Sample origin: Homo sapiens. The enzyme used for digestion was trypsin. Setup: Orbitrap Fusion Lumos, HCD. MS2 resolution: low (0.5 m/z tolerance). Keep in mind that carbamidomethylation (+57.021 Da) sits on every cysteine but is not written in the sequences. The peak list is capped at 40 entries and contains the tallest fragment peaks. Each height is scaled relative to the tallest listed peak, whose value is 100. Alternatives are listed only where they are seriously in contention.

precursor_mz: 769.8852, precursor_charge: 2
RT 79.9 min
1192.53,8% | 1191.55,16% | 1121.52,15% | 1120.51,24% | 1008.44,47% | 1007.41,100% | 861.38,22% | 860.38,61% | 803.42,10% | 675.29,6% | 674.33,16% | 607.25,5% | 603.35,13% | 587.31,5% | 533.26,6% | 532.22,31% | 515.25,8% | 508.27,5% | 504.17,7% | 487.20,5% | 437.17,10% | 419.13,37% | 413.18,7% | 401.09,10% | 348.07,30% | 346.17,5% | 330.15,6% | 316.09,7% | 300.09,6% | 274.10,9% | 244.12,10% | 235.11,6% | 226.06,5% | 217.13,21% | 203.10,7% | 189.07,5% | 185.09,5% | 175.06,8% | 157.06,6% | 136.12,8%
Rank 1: SEMAIFGEAAPFLR, 0.99
Calculated mass: 1537.7599 Da | Matched intensity: 74% | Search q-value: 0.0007 | Precursor neutral mass: 1537.756 Da | Termini: one end was not made by the enzyme
Matched peaks: 157.06 y(1)-H2O, 175.06 y(1), 189.07 a(2), 217.13 b(2), 330.15 b(3)-H2O, 348.07 b(3), 401.09 b(4)-H2O, 419.13 b(4), 515.25 y(4)-NH3, 532.22 b(5) or y(4), 587.31 y(11)-H2O++, 603.35 y(5), 674.33 y(6), 675.29 y(6) isotope, 803.42 y(7), 860.38 y(8), 861.38 y(8) isotope, 1007.41 y(9) or b(10), 1120.51 y(10), 1121.52 y(10) isotope, 1191.55 y(11), 1192.53 y(11) isotope